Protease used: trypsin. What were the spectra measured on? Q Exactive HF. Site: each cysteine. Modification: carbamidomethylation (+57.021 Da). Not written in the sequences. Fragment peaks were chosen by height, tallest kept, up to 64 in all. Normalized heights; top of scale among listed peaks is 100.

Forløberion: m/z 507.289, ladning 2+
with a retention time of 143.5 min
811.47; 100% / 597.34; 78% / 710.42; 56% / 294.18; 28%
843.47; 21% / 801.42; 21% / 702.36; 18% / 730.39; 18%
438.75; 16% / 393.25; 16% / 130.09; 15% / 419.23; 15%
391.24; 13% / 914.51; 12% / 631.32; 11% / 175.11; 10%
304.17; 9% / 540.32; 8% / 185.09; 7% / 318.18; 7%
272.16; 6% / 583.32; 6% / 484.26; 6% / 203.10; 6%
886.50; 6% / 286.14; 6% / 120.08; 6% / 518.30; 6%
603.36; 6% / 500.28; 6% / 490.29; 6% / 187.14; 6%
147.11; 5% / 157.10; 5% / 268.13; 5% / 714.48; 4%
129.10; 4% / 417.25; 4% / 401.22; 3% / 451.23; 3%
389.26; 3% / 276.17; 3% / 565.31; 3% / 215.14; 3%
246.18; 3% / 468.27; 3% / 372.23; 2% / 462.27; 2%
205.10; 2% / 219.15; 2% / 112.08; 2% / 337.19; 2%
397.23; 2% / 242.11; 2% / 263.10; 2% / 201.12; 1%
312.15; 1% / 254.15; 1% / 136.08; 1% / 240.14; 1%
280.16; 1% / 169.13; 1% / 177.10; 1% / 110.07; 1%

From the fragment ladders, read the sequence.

The precursor, m/z 507.289 with charge state 2+, has neutral mass 1012.563 Da.

For the y series, read from the C-terminus and start from water plus a proton (19.018):
y1 147.11: +128.09 = K
y2 294.18: +147.07 = F
y3 393.25: +99.07 = V
y4 540.32: +147.07 = F
y5 597.34: +57.02 = G
y6 710.42: +113.08 = L/I
y7 811.47: +101.05 = T
Subtracting the last y ion from MH+: 202.10 = perhaps T + T

Together the steps give <202.10>TLGFVFK, with each open stretch written as its mass. I and L are not distinguished.

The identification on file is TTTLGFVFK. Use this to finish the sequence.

TT accounts for the 202.10 gap (calc. 202.095).
Peptide mass: 1012.559 Da (calculated).

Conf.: very strong
Ions assigned:
F immonium	120.08
y(1)-H2O	129.10
y(1)-NH3	130.09
y(1)	147.11
a(2)	175.11
internal GF-CO	177.10
b(2)-H2O	185.09
internal TL-CO	187.14
b(2)	203.10
internal GF	205.10
internal TL	215.14
internal TLG-H2O	254.15
internal TLG	272.16
y(2)-H2O	276.17
b(3)-H2O	286.14
y(2)	294.18
internal GFV	304.17
internal LGF	318.18
y(3)	393.25
y(7)-H2O++	397.23
internal LGFV	417.25
internal TLGF	419.23
y(4)	540.32
y(5)	597.34
y(6)	710.42
y(7)	811.47